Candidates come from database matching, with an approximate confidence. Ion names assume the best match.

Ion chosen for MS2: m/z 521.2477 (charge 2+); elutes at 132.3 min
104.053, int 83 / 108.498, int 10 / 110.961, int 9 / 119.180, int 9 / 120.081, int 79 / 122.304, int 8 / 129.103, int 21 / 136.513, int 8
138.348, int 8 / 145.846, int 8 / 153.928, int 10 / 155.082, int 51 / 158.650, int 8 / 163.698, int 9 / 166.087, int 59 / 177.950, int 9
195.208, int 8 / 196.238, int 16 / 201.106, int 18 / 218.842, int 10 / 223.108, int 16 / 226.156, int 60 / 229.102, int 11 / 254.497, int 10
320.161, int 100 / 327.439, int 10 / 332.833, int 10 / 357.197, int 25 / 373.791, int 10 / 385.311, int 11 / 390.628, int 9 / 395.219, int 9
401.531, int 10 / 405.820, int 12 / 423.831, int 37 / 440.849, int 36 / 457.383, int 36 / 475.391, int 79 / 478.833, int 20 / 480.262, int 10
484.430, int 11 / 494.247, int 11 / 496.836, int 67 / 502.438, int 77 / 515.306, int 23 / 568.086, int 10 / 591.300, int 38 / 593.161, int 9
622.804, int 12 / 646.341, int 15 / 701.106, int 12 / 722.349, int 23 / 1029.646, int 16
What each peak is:
- y1 +F, 166.087
- y2 +G, 223.108
- y3 +P, 320.161
- b2 +MP, 229.102
- b3 +K, 357.197
- b5 +FS, 591.300
- b6 +M, 722.349
- a2, 201.106
- int. KFSM, 494.247
- imm(M), 104.053
- imm(F), 120.081
Call: MPKFSMPGF (almost certain)
Modified residues: none | Matched intensity: 36% | Cleavages seen: 6 of 8 | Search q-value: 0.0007 | From protein: Neuroblast differentiation-associated protein AHNAK (AHNAK, Q09666)

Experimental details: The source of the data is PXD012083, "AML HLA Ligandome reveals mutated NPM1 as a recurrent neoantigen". In terms of species, the sample is from Homo sapiens. Experimental condition: material: peripheral blood mononuclear cells; clinical group: acute myeloid leukemia; extract: HLA-bound peptides (immunoprecipitation). The peptides were not produced by a protease digestion step. Tandem mass spectra were obtained by HCD.